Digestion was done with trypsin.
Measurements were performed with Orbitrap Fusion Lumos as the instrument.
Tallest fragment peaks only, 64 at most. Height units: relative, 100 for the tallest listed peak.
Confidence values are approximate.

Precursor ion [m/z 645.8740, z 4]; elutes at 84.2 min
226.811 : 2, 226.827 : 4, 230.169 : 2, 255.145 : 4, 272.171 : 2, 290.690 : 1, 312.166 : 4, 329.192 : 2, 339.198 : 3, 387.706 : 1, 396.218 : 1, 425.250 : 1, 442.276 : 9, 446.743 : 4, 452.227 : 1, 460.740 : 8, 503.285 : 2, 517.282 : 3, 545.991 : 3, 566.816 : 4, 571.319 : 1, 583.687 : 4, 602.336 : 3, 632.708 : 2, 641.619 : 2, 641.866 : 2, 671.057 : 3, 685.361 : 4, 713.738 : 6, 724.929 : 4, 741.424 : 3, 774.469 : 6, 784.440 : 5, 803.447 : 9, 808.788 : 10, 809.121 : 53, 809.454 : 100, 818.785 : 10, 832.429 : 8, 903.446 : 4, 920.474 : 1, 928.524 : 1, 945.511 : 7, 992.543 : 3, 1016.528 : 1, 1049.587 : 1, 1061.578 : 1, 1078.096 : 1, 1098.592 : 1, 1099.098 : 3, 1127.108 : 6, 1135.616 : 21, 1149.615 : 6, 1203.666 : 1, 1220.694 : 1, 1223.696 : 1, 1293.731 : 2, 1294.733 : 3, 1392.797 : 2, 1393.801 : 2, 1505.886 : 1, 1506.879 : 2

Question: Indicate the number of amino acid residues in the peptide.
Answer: It contains 17 residues.

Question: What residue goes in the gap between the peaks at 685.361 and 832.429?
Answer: Taking the difference yields 147.068, in agreement with phenylalanine (F), residue mass 147.068.

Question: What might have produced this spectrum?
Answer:
* [+304.2071]-TRDNEIVAK[+304.2071]LFNELGPR (confidence 0.99)

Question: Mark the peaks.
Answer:
255.145  y2-NH3
272.171  y2
312.166  y3-NH3
329.192  y3
339.198  b3(2+)
387.706  b4-NH3(2+)
396.218  b4(2+)
425.250  y4-NH3
442.276  y4
452.227  b5-NH3(2+)
460.740  b5(2+)
517.282  b6(2+)
545.991  b9(3+)
566.816  b7(2+)
571.319  y5
583.687  b10(3+)
602.336  b8(2+)
632.708  b11(3+)
641.619  precursor-NH3(4+)
641.866  precursor-NH3(4+) iso1
685.361  y6
713.738  b13(3+)
724.929  y10(2+)
774.469  y11(2+)
832.429  y7
903.446  b5-NH3
920.474  b5
945.511  y8
1016.528  b6-NH3
1203.666  b8